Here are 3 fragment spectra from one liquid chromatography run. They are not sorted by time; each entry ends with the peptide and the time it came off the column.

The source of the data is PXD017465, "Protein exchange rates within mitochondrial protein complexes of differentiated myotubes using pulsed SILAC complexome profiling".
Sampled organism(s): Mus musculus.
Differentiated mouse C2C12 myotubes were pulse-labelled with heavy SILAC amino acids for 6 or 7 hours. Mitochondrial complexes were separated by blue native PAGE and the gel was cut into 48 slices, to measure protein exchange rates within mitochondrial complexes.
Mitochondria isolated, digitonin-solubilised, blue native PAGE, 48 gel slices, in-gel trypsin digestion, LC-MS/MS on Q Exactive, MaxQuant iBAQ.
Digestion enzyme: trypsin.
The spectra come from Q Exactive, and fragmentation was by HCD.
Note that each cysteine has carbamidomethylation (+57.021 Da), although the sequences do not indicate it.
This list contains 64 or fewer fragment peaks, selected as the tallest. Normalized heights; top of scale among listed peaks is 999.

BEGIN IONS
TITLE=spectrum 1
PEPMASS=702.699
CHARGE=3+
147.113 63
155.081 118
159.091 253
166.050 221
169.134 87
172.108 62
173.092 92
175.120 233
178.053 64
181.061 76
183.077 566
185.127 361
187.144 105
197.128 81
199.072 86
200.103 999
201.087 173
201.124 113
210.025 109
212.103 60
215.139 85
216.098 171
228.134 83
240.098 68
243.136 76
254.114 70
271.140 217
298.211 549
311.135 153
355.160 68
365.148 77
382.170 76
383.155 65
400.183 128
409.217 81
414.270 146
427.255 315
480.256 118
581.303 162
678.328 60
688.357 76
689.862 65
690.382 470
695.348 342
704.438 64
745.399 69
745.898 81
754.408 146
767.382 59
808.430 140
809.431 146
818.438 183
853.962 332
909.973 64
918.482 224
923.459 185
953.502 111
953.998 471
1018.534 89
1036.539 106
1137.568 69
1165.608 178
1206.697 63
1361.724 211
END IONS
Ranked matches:
  AQAEAQQPVFNTLR[Label:13C(6)15N(4)]DELR[Label:13C(6)15N(4)] (very high, 99%)
Ions assigned: int(PV-CO) = 169.134; a2 = 172.108; int(AE-CO) = 173.092; b2-NH3 = 183.077; y1 = 185.127; int(TL-CO) = 187.144; int(PV) = 197.128; b2 = 200.103; int(AE) = 201.087; int(TL) = 215.139; int(NT) = 216.098; int(EL) = 243.136; b3-NH3 = 254.114; b3 = 271.140; y2 = 298.211; b4-H2O = 382.170; b4-NH3 = 383.155; b4 = 400.183; y3 = 427.255; y11^2+ = 690.382; y12-H2O^2+ = 745.399; y12-NH3^2+ = 745.898; y12^2+ = 754.408; y13-H2O^2+ = 809.431; y13^2+ = 818.438; y14^2+ = 853.962; y15-NH3^2+ = 909.973; y15^2+ = 918.482; b9 = 923.459; y16^2+ = 953.998
Recorded at 28.5 min

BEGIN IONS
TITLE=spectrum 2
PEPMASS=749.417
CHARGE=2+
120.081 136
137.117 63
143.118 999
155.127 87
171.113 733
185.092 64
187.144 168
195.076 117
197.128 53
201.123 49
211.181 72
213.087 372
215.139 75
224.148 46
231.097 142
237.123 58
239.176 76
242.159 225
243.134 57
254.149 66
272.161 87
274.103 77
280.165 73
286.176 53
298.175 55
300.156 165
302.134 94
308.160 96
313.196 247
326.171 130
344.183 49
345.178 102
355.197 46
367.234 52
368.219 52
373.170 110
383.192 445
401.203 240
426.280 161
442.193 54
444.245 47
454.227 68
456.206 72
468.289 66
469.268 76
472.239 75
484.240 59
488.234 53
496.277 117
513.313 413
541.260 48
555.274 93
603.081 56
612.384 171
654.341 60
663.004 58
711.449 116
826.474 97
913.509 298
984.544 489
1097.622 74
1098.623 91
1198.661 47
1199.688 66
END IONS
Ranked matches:
  GLETIASDVVSLASK[Label:13C(6)15N(2)] (very high, 99%)
Ions assigned: y1-H2O = 137.117; a2 = 143.118; y1 = 155.127; b2 = 171.113; int(TI-CO) = 187.144; int(TI-H2O) = 197.128; int(SL) = 201.123; int(ET-H2O) = 213.087; int(TI) = 215.139; y2-H2O = 224.148; int(ET) = 231.097; y2 = 242.159; int(LE) = 243.134; a3 = 272.161; int(ASD) = 274.103; int(TIA) = 286.176; b3 = 300.156; int(SDV) = 302.134; y3 = 313.196; int(LET-H2O) = 326.171; int(LET) = 344.183; int(ASDV) = 373.170; b4-H2O = 383.192; b4 = 401.203; y4 = 426.280; b5-H2O = 496.277; y5 = 513.313; y6 = 612.384; b7-H2O = 654.341; y7 = 711.449; y8 = 826.474; y9 = 913.509; y10 = 984.544; y11 = 1097.622; y11 M+1 = 1098.623
Recorded at 34.6 min

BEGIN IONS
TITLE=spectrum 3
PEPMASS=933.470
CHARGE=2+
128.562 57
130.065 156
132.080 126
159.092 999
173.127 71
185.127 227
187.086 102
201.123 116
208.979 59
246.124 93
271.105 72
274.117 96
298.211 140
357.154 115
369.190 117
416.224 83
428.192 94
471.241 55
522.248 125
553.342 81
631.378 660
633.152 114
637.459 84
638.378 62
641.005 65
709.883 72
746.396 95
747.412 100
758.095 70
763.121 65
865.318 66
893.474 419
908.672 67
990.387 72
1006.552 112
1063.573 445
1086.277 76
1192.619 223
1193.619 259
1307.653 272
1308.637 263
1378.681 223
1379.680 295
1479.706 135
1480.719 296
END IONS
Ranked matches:
  LSWTADEGIFDSFVIR[Label:13C(6)15N(4)] (very high, 99%)
Ions assigned: W immonium = 159.092; a2 = 173.127; y1 = 185.127; b2 = 201.123; int(SW-CO) = 246.124; int(SW) = 274.117; y2 = 298.211; b3-H2O = 369.190; y5 = 631.378; y6 = 746.396; y7 = 893.474; y8 = 1006.552; y9 = 1063.573; y10 = 1192.619; y10 M+1 = 1193.619; y11 = 1307.653; y12 = 1378.681; y12 M+1 = 1379.680
Recorded at 37.0 min